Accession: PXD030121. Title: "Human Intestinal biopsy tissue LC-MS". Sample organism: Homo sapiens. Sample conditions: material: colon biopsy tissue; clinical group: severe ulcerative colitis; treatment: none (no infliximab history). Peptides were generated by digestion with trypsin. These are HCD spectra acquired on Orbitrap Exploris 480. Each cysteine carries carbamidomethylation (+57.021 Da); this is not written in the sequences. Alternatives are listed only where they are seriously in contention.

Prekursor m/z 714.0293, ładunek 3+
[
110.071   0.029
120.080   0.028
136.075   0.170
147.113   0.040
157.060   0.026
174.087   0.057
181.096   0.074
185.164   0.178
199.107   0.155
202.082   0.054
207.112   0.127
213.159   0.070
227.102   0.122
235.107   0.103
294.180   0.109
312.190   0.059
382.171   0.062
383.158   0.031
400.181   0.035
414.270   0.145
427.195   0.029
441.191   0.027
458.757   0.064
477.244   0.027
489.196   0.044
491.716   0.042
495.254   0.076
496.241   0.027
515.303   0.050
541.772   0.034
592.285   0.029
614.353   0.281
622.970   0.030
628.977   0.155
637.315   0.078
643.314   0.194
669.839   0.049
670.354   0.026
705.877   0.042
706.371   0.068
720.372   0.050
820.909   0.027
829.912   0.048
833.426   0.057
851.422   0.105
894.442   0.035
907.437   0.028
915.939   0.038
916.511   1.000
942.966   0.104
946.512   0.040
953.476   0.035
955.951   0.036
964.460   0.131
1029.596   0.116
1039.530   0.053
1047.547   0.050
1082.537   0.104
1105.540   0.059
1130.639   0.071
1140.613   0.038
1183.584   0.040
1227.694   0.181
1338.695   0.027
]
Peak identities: 147.11 (y1 +K); 833.43 (y7); 946.51 (y8 +L); 1047.55 (y9 +T); 1338.70 (y12 +PGH); 669.84 (y12 2+); 720.37 (y13 2+ +T); 851.42 (y15 2+ +FD); 915.94 (y16 2+ +E); 964.46 (y17 2+ +P); 643.31 (y17 3+); 213.16 (b2 +VL); 907.44 (y16-NH3 2+); 955.95 (y17-NH3 2+); 185.16 (a2); 110.07 (immonium H); 120.08 (immonium F)
Possible sequences:
1. VLPEFDTPGHTLSWGK[+43.0058]GQK - 70%
Measured neutral mass: 2139.066 Da